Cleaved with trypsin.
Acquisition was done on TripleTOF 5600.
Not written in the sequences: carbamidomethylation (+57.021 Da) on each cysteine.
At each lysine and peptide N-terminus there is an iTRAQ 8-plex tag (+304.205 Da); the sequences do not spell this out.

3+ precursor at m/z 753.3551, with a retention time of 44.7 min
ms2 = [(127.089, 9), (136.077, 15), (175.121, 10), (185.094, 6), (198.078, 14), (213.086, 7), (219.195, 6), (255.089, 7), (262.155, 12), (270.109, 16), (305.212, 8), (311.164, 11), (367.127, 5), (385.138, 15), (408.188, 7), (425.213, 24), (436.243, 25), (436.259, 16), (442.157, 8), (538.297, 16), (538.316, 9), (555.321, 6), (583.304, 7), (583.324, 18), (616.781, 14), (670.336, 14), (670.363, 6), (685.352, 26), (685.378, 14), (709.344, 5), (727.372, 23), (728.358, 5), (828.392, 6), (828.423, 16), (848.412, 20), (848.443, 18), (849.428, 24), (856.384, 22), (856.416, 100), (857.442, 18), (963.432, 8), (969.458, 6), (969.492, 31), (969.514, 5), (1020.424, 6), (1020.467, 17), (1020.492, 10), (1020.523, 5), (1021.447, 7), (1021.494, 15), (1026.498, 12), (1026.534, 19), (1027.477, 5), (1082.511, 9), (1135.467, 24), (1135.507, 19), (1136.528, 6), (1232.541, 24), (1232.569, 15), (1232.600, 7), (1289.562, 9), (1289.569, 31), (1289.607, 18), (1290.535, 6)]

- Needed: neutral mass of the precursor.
  A neutral mass of 2257.043 Da follows from (m/z − 1.00728) × 3.

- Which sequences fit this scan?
  1. MFSGELGPDGDYFIYSR 99%

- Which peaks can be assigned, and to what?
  {"175.121": "y1", "262.155": "y2", "425.213": "y3", "538.297": "y4", "685.378": "y5", "848.443": "y6", "1020.467": "y8", "1135.507": "y9", "1232.569": "y10", "616.781": "y10²⁺", "1289.569": "y11", "436.259": "b1", "583.324": "b2", "670.363": "b3", "727.372": "b4", "856.416": "b5", "969.492": "b6", "1026.534": "b7", "408.188": "y3-NH3", "555.321": "a2", "828.423": "a5", "185.094": "internal PD-CO", "213.086": "internal PD", "270.109": "internal GPD", "385.138": "internal PDGD", "136.077": "immonium Y", "305.212": "cleaved tag"}

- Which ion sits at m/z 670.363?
  m/z 670.363 is assigned as b3, that is, the first 3 residues (MFS), charge 1+.

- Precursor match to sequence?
  Expected m/z 753.3629; deviation -10.3 ppm.